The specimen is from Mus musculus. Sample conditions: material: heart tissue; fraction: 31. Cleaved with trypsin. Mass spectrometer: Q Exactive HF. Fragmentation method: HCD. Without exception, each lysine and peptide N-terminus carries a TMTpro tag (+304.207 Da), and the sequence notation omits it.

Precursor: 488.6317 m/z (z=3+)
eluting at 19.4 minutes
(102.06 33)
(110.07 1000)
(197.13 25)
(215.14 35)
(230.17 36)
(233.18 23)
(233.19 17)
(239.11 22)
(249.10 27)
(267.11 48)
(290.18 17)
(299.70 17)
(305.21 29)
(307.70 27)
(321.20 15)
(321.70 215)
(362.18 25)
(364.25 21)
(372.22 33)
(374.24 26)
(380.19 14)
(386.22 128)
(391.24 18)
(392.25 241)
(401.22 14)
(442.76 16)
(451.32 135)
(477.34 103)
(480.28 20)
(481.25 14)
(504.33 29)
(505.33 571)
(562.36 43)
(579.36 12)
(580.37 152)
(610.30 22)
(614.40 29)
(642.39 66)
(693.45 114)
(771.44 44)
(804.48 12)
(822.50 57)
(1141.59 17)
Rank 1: SIHELEK
Confidence: 99%
Modified residues: only the fixed ones
Calculated mass: 1462.8641 Da
Precursor error: +6.3 ppm
Intensity explained: 89%
Backbone bonds with an ion: 6 of 6
Neutral mass: 1462.873 Da
Order not fixed by the main ion series: none
What each peak is:
102.06  imm(E)
110.07  imm(H)
239.11  int HE-CO
249.10  int HE-H2O
267.11  int HE
305.21  tag ion
321.70  b3^2+
362.18  int IHE-H2O
364.25  a1
380.19  int IHE
386.22  b4^2+
392.25  b1
442.76  b5^2+
451.32  y1
477.34  a2
480.28  y5^2+
505.33  b2
562.36  y2-H2O
580.37  y2
614.40  a3
642.39  b3
693.45  y3
771.44  b4
804.48  y4-H2O
822.50  y4